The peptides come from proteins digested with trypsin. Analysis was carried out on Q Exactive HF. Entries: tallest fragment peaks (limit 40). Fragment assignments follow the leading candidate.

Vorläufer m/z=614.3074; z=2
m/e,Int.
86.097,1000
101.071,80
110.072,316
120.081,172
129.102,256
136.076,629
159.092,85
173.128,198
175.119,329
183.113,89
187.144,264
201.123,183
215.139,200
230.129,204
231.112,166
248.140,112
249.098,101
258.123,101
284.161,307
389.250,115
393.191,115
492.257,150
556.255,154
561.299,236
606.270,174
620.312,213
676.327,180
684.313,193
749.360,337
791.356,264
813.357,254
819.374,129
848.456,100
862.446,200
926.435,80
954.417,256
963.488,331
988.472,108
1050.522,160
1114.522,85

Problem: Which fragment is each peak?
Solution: 175.119 y1 +R, 393.191 y3 +AM(ox), 556.255 y4 +Y, 684.313 y5 +Q, 813.357 y6 +E, 926.435 y7 +L, 1114.522 y9 +ST, 201.123 b2 +IS, 492.257 y4-CH4SO, 620.312 y5-CH4SO, 749.360 y6-CH4SO, 862.446 y7-CH4SO, 963.488 y8-CH4SO, 1050.522 y9-CH4SO, 183.113 b2-H2O, 284.161 b3-H2O, 173.128 a2, 187.144 internal TL-CO, 215.139 internal TL, 86.097 immonium L/I, 101.071 immonium Q, 136.076 immonium Y

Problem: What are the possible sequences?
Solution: ISTLEQYAM(ox)R - secure